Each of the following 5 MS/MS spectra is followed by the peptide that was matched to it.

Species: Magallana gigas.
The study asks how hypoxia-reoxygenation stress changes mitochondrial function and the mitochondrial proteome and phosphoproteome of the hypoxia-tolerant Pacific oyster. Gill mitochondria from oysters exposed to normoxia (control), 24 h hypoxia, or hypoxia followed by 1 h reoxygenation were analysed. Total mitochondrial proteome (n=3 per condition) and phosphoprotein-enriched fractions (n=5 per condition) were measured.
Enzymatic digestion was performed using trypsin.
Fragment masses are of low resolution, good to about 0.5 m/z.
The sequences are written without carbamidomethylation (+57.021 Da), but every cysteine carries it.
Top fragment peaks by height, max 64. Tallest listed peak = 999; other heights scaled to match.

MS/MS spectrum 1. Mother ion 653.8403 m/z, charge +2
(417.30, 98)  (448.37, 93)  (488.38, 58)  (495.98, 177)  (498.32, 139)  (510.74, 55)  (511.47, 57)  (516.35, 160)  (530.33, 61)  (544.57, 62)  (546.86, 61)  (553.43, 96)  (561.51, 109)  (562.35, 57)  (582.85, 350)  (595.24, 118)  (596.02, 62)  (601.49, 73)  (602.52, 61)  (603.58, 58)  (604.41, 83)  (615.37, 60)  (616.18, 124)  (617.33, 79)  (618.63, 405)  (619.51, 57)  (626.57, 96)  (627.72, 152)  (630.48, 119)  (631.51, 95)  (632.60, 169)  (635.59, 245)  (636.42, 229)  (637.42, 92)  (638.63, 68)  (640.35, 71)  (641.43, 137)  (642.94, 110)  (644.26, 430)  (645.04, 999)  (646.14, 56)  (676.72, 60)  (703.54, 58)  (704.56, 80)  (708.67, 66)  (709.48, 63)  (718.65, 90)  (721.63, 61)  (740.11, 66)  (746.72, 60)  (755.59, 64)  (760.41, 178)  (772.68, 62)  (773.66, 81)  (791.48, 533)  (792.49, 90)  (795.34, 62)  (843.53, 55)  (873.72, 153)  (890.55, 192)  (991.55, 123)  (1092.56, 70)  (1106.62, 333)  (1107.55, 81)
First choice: VTDTVDDITTVK [near certain]
Formula: C55H95N13O23
Intensity explained: 36%
Marked peaks:
(417.30, 98)(b4)  (448.37, 93)(y4)  (488.38, 58)(a5)  (495.98, 177)(unknown)  (498.32, 139)(b5-H2O)  (510.74, 55)(unknown)  (511.47, 57)(unknown)  (516.35, 160)(b5)  (530.33, 61)(unknown)  (544.57, 62)(unknown)  (546.86, 61)(unknown)  (553.43, 96)(unknown)  (561.51, 109)(y5)  (562.35, 57)(unknown)  (582.85, 350)(unknown)  (595.24, 118)(unknown)  (596.02, 62)(unknown)  (601.49, 73)(unknown)  (602.52, 61)(unknown)  (603.58, 58)(unknown)  (604.41, 83)(y11^2)  (615.37, 60)(unknown)  (616.18, 124)(unknown)  (617.33, 79)(unknown)  (618.63, 405)(unknown)  (619.51, 57)(unknown)  (626.57, 96)(unknown)  (627.72, 152)(unknown)  (630.48, 119)(unknown)  (631.51, 95)(unknown)  (632.60, 169)(unknown)  (635.59, 245)(unknown)  (636.42, 229)(unknown)  (637.42, 92)(unknown)  (638.63, 68)(unknown)  (640.35, 71)(unknown)  (641.43, 137)(unknown)  (642.94, 110)(unknown)  (644.26, 430)(unknown)  (645.04, 999)(precursor-H2O^2)  (646.14, 56)(unknown)  (676.72, 60)(unknown)  (703.54, 58)(unknown)  (704.56, 80)(unknown)  (708.67, 66)(unknown)  (709.48, 63)(unknown)  (718.65, 90)(unknown)  (721.63, 61)(unknown)  (740.11, 66)(unknown)  (746.72, 60)(unknown)  (755.59, 64)(unknown)  (760.41, 178)(unknown)  (772.68, 62)(unknown)  (773.66, 81)(unknown)  (791.48, 533)(y7)  (792.49, 90)(y7 13C)  (795.34, 62)(unknown)  (843.53, 55)(unknown)  (873.72, 153)(unknown)  (890.55, 192)(y8)  (991.55, 123)(y9)  (1092.56, 70)(unknown)  (1106.62, 333)(y10)  (1107.55, 81)(y10 13C)

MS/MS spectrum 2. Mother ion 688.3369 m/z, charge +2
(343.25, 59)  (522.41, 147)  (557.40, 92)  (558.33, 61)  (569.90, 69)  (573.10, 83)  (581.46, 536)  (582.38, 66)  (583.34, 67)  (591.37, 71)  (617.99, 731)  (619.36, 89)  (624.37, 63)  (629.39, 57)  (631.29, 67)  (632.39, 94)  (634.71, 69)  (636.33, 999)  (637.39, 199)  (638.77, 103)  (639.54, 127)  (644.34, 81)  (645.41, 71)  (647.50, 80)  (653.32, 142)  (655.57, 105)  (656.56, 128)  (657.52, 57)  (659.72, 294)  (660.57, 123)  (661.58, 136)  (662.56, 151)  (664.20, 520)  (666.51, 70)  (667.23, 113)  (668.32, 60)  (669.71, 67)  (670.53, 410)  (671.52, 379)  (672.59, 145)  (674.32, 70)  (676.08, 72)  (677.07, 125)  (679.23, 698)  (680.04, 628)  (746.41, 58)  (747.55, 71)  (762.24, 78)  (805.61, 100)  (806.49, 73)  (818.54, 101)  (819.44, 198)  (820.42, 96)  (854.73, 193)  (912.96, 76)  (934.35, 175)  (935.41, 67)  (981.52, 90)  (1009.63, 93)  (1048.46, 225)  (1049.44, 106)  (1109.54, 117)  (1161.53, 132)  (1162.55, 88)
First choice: TLLNDGGNDEVTK [near certain]
Formula: C56H94N16O24
Intensity explained: 25%
Marked peaks:
(343.25, 59)(unknown)  (522.41, 147)(unknown)  (557.40, 92)(b5)  (558.33, 61)(unknown)  (569.90, 69)(unknown)  (573.10, 83)(unknown)  (581.46, 536)(y11^2)  (582.38, 66)(unknown)  (583.34, 67)(unknown)  (591.37, 71)(y5)  (617.99, 731)(unknown)  (619.36, 89)(unknown)  (624.37, 63)(unknown)  (629.39, 57)(unknown)  (631.29, 67)(unknown)  (632.39, 94)(unknown)  (634.71, 69)(unknown)  (636.33, 999)(unknown)  (637.39, 199)(unknown)  (638.77, 103)(unknown)  (639.54, 127)(unknown)  (644.34, 81)(unknown)  (645.41, 71)(unknown)  (647.50, 80)(unknown)  (653.32, 142)(b7-H2O)  (655.57, 105)(unknown)  (656.56, 128)(unknown)  (657.52, 57)(unknown)  (659.72, 294)(unknown)  (660.57, 123)(unknown)  (661.58, 136)(unknown)  (662.56, 151)(unknown)  (664.20, 520)(unknown)  (666.51, 70)(unknown)  (667.23, 113)(unknown)  (668.32, 60)(unknown)  (669.71, 67)(unknown)  (670.53, 410)(unknown)  (671.52, 379)(unknown)  (672.59, 145)(unknown)  (674.32, 70)(unknown)  (676.08, 72)(unknown)  (677.07, 125)(unknown)  (679.23, 698)(precursor-H2O^2)  (680.04, 628)(unknown)  (746.41, 58)(unknown)  (747.55, 71)(unknown)  (762.24, 78)(y7)  (805.61, 100)(unknown)  (806.49, 73)(unknown)  (818.54, 101)(unknown)  (819.44, 198)(y8)  (820.42, 96)(y8 13C)  (854.73, 193)(unknown)  (912.96, 76)(unknown)  (934.35, 175)(y9)  (935.41, 67)(y9 13C)  (981.52, 90)(unknown)  (1009.63, 93)(unknown)  (1048.46, 225)(y10)  (1049.44, 106)(y10 13C)  (1109.54, 117)(unknown)  (1161.53, 132)(y11)  (1162.55, 88)(y11 13C)

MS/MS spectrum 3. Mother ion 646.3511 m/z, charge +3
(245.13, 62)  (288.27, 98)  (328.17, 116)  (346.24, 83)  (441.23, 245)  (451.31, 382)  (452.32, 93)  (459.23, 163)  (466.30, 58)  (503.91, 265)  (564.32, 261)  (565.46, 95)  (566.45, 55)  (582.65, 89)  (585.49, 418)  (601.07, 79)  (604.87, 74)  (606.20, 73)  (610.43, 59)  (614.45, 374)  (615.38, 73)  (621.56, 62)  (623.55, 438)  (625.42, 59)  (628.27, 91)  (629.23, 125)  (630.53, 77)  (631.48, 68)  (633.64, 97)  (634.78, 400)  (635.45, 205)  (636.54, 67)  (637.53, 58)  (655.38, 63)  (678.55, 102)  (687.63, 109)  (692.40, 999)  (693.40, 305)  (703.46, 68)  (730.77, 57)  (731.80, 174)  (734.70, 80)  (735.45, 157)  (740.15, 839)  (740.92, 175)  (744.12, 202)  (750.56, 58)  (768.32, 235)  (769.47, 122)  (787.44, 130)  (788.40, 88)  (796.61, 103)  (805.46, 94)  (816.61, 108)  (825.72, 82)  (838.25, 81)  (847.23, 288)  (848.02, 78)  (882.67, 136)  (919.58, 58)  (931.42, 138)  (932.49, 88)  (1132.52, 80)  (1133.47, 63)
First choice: DETLPVLYSNLGALYLR [near certain]
Formula: C89H141N21O27
Intensity explained: 74%
Marked peaks:
(245.13, 62)(b2)  (288.27, 98)(y2)  (328.17, 116)(b3-H2O or b6^2)  (346.24, 83)(b3)  (441.23, 245)(b4-H2O)  (451.31, 382)(y3)  (452.32, 93)(y3 13C)  (459.23, 163)(b4)  (466.30, 58)(b8^2)  (503.91, 265)(y9^2)  (564.32, 261)(y4)  (565.46, 95)(y4 13C)  (566.45, 55)(unknown)  (582.65, 89)(unknown)  (585.49, 418)(y10^2)  (601.07, 79)(unknown)  (604.87, 74)(unknown)  (606.20, 73)(unknown)  (610.43, 59)(unknown)  (614.45, 374)(b11-H2O^2)  (615.38, 73)(unknown)  (621.56, 62)(unknown)  (623.55, 438)(b11^2)  (625.42, 59)(unknown)  (628.27, 91)(unknown)  (629.23, 125)(unknown)  (630.53, 77)(unknown)  (631.48, 68)(unknown)  (633.64, 97)(unknown)  (634.78, 400)(unknown)  (635.45, 205)(y5)  (636.54, 67)(y5 13C)  (637.53, 58)(unknown)  (655.38, 63)(b6)  (678.55, 102)(b13-H2O^2)  (687.63, 109)(b13^2)  (692.40, 999)(y6)  (693.40, 305)(y6 13C)  (703.46, 68)(unknown)  (730.77, 57)(unknown)  (731.80, 174)(unknown)  (734.70, 80)(unknown)  (735.45, 157)(unknown)  (740.15, 839)(y13^2)  (740.92, 175)(unknown)  (744.12, 202)(b14^2)  (750.56, 58)(unknown)  (768.32, 235)(b7)  (769.47, 122)(b7 13C)  (787.44, 130)(y7-H2O or y14-H2O^2)  (788.40, 88)(unknown)  (796.61, 103)(y14^2)  (805.46, 94)(y7)  (816.61, 108)(b15-H2O^2)  (825.72, 82)(b15^2)  (838.25, 81)(unknown)  (847.23, 288)(y15^2)  (848.02, 78)(unknown)  (882.67, 136)(unknown)  (919.58, 58)(y8)  (931.42, 138)(b8)  (932.49, 88)(b8 13C)  (1132.52, 80)(b10)  (1133.47, 63)(b10 13C)

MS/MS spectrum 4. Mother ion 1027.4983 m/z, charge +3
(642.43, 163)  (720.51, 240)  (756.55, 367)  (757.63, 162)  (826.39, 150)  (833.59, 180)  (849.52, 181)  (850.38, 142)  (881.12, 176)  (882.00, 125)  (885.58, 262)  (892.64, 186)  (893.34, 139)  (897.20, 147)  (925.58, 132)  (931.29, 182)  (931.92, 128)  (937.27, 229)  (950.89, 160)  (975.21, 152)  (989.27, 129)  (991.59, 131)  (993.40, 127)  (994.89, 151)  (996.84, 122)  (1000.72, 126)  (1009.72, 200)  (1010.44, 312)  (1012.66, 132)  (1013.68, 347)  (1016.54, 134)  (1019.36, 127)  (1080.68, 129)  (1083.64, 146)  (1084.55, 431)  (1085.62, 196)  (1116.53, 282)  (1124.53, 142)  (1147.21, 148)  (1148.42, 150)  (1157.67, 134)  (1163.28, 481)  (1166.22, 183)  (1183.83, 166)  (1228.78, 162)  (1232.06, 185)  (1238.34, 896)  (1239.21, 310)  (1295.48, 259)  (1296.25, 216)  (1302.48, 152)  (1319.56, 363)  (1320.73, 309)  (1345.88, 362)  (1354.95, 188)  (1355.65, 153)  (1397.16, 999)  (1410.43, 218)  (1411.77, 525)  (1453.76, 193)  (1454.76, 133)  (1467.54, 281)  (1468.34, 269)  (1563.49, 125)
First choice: SFMGPVMVGSSQGGMSIEDVAQENPTAILK [very likely]
Formula: C131H214N34O45S3
Intensity explained: 33%
Marked peaks:
(642.43, 163)(y6)  (720.51, 240)(unknown)  (756.55, 367)(y7)  (757.63, 162)(y7 13C)  (826.39, 150)(unknown)  (833.59, 180)(unknown)  (849.52, 181)(b8)  (850.38, 142)(unknown)  (881.12, 176)(unknown)  (882.00, 125)(unknown)  (885.58, 262)(y8)  (892.64, 186)(unknown)  (893.34, 139)(unknown)  (897.20, 147)(unknown)  (925.58, 132)(unknown)  (931.29, 182)(unknown)  (931.92, 128)(unknown)  (937.27, 229)(y18^2)  (950.89, 160)(unknown)  (975.21, 152)(unknown)  (989.27, 129)(unknown)  (991.59, 131)(unknown)  (993.40, 127)(unknown)  (994.89, 151)(unknown)  (996.84, 122)(unknown)  (1000.72, 126)(unknown)  (1009.72, 200)(unknown)  (1010.44, 312)(unknown)  (1012.66, 132)(unknown)  (1013.68, 347)(y9)  (1016.54, 134)(unknown)  (1019.36, 127)(unknown)  (1080.68, 129)(b11)  (1083.64, 146)(unknown)  (1084.55, 431)(y10)  (1085.62, 196)(y10 13C)  (1116.53, 282)(y22^2)  (1124.53, 142)(unknown)  (1147.21, 148)(unknown)  (1148.42, 150)(unknown)  (1157.67, 134)(unknown)  (1163.28, 481)(b23^2)  (1166.22, 183)(y23^2)  (1183.83, 166)(y11)  (1228.78, 162)(unknown)  (1232.06, 185)(unknown)  (1238.34, 896)(unknown)  (1239.21, 310)(unknown)  (1295.48, 259)(unknown)  (1296.25, 216)(unknown)  (1302.48, 152)(unknown)  (1319.56, 363)(b26^2)  (1320.73, 309)(unknown)  (1345.88, 362)(b27-H2O^2)  (1354.95, 188)(b27^2)  (1355.65, 153)(unknown)  (1397.16, 999)(unknown)  (1410.43, 218)(unknown)  (1411.77, 525)(unknown)  (1453.76, 193)(b15)  (1454.76, 133)(b15 13C)  (1467.54, 281)(unknown)  (1468.34, 269)(unknown)  (1563.49, 125)(unknown)

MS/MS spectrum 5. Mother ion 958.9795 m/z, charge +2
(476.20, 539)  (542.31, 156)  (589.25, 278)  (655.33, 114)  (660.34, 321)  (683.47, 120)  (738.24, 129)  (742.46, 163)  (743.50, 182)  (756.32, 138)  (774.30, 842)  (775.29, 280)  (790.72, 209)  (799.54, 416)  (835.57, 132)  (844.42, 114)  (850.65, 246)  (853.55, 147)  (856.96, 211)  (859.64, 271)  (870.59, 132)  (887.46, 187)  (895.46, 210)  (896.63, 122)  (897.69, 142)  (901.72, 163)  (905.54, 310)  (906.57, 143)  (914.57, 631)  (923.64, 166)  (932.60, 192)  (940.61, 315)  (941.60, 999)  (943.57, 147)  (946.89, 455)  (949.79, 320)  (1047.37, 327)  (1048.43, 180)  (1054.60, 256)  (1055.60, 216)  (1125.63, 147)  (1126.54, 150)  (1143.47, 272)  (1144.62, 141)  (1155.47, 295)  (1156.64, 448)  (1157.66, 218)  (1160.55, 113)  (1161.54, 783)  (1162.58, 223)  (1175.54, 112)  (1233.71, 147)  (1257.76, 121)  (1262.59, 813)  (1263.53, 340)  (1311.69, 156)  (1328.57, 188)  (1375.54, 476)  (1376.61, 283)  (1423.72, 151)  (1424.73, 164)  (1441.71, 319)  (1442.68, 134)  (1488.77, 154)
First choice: AQTQLLTNCINALRDDA [near certain]
Formula: C78H133N25O29S
Intensity explained: 58%
Marked peaks:
(476.20, 539)(y4)  (542.31, 156)(b5)  (589.25, 278)(y5)  (655.33, 114)(b6)  (660.34, 321)(y6)  (683.47, 120)(unknown)  (738.24, 129)(unknown)  (742.46, 163)(unknown)  (743.50, 182)(unknown)  (756.32, 138)(b7 or y7-H2O)  (774.30, 842)(y7)  (775.29, 280)(y7 13C)  (790.72, 209)(unknown)  (799.54, 416)(b14^2)  (835.57, 132)(unknown)  (844.42, 114)(unknown)  (850.65, 246)(unknown)  (853.55, 147)(unknown)  (856.96, 211)(unknown)  (859.64, 271)(y15^2)  (870.59, 132)(unknown)  (887.46, 187)(y8)  (895.46, 210)(unknown)  (896.63, 122)(unknown)  (897.69, 142)(unknown)  (901.72, 163)(unknown)  (905.54, 310)(unknown)  (906.57, 143)(unknown)  (914.57, 631)(b16^2 or y16-H2O^2)  (923.64, 166)(y16^2)  (932.60, 192)(unknown)  (940.61, 315)(unknown)  (941.60, 999)(unknown)  (943.57, 147)(unknown)  (946.89, 455)(unknown)  (949.79, 320)(precursor-H2O^2)  (1047.37, 327)(y9)  (1048.43, 180)(y9 13C)  (1054.60, 256)(unknown)  (1055.60, 216)(unknown)  (1125.63, 147)(b10-H2O)  (1126.54, 150)(b10-NH3)  (1143.47, 272)(b10 or y10-H2O)  (1144.62, 141)(unknown)  (1155.47, 295)(unknown)  (1156.64, 448)(unknown)  (1157.66, 218)(unknown)  (1160.55, 113)(unknown)  (1161.54, 783)(y10)  (1162.58, 223)(y10 13C)  (1175.54, 112)(unknown)  (1233.71, 147)(unknown)  (1257.76, 121)(unknown)  (1262.59, 813)(y11)  (1263.53, 340)(y11 13C)  (1311.69, 156)(b12-NH3)  (1328.57, 188)(b12)  (1375.54, 476)(y12)  (1376.61, 283)(y12 13C)  (1423.72, 151)(b13-H2O)  (1424.73, 164)(b13-NH3)  (1441.71, 319)(b13)  (1442.68, 134)(b13 13C)  (1488.77, 154)(y13)